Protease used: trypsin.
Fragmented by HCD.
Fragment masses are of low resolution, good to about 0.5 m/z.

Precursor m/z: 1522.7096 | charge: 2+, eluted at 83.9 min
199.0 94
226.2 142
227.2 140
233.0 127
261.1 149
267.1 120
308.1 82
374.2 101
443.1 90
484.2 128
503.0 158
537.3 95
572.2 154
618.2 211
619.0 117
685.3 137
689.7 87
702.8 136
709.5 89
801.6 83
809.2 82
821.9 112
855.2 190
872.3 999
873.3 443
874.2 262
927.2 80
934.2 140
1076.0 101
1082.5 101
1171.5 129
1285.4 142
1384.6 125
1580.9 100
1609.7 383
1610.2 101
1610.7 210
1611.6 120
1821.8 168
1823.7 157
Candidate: ESIYPYLEDIPDPQVNWIPC[+57.0215]NNPDR (very likely)
Mods: carbamidomethylation on C20 | Molecular formula: C136H198N34O44S | Precursor mass error: +0.8 ppm | Share of listed intensity explained: 46% | Order not shown by the fragments: E1-I10, P11-D12, P13-Q14, W17-I18, P19-R25
Assignments: b2-H2O = 199.0, y4-NH3 = 484.2, b5-H2O = 572.2, y7-NH3 = 855.2, y7 = 872.3, y7 13C = 873.3, a9 = 1082.5, y9 = 1171.5, y10 = 1285.4, y11 = 1384.6, y13 = 1609.7, y15 = 1821.8